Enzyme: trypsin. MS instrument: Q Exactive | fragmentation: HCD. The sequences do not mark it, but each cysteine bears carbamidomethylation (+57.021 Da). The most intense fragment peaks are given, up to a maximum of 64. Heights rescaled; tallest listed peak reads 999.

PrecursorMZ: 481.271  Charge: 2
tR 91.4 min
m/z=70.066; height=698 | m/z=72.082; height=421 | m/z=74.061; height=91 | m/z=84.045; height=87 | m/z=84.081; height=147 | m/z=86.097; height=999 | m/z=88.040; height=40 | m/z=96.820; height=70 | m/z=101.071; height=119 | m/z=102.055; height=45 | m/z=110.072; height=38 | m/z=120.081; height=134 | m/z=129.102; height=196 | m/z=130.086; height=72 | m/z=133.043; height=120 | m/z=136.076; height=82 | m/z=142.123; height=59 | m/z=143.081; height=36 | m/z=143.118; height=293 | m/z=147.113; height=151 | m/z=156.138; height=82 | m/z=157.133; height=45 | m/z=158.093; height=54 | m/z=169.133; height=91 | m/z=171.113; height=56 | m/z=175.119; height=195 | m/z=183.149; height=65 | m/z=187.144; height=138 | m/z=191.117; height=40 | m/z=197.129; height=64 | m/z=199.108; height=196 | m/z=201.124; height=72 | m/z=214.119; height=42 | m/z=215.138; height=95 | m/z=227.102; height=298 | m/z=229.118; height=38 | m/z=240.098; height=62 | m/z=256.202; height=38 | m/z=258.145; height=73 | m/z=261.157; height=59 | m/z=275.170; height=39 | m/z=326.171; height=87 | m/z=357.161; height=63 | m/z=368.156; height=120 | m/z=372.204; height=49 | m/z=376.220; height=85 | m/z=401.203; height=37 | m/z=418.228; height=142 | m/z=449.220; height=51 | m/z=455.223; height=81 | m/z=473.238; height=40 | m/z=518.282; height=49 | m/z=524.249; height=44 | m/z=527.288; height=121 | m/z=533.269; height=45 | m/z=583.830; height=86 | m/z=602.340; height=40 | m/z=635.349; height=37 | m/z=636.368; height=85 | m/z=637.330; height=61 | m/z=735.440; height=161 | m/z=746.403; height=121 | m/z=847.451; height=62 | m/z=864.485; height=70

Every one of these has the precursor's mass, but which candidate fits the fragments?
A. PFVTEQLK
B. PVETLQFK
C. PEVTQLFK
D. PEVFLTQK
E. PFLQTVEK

D. b and y ion matches: 2 for A, 5 for B, 6 for C, 9 for D and 2 for E.

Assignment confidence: 0.99
Fragment annotation: {"70.066": "imm(P)", "72.082": "imm(V)", "74.061": "imm(T)", "84.045": "imm(E-H2O)", "84.081": "imm(K-NH3)", "86.097": "imm(L/I)", "101.071": "imm(Q)", "102.055": "imm(E)", "120.081": "imm(F)", "129.102": "y1-H2O", "130.086": "y1-NH3", "147.113": "y1", "187.144": "internal-LT-CO", "197.129": "internal-LT-H2O", "199.108": "a2", "201.124": "internal-EV-CO", "215.138": "internal-LT", "227.102": "b2", "229.118": "internal-EV", "258.145": "y2-NH3", "275.170": "y2", "326.171": "b3", "376.220": "y3", "455.223": "b4-H2O", "473.238": "b4", "636.368": "y5", "735.440": "y6", "847.451": "y7-NH3", "864.485": "y7"}